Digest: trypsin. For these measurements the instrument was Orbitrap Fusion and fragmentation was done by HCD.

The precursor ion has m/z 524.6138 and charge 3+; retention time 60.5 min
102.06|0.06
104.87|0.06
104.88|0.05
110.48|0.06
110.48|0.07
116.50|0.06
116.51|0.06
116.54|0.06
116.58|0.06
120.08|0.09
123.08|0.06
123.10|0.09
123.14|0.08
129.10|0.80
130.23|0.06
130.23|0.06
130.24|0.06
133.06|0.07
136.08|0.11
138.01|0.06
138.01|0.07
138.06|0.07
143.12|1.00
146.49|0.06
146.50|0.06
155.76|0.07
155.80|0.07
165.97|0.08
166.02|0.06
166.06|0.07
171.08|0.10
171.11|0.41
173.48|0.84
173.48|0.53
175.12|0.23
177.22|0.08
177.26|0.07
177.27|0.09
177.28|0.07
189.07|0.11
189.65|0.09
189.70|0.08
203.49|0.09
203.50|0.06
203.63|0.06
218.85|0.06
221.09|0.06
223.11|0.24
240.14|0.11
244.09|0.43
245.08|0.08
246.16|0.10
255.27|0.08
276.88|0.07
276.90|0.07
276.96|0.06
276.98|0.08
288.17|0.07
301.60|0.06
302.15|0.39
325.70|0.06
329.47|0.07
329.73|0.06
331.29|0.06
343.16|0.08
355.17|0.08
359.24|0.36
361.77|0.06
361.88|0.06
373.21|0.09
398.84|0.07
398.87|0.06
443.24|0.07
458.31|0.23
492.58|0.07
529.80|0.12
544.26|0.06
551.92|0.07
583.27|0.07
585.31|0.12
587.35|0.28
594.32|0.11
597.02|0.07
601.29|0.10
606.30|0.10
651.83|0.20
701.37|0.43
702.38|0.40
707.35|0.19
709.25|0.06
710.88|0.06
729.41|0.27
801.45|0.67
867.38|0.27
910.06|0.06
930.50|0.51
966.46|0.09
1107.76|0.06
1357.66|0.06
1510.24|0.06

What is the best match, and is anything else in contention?
AVVDEKEVDEVIAR [confident]

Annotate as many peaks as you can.
102.06 -> imm. E | 143.12 -> a2 | 171.11 -> b2 | 175.12 -> y1 | 246.16 -> y2 | 359.24 -> y3 | 458.31 -> y4 | 529.80 -> y9 2+ | 585.31 -> y10-H2O 2+ | 587.35 -> y5 | 594.32 -> y10 2+ | 651.83 -> y11 2+ | 701.37 -> y12 2+ | 702.38 -> y6 | 801.45 -> y7 | 930.50 -> y8

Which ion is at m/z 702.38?
The signal at m/z 702.38 corresponds to y6, namely the last 6 residues (DEVIAR), charge 1+.

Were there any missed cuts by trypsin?
Missed after K6; count 1.

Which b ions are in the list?
b2.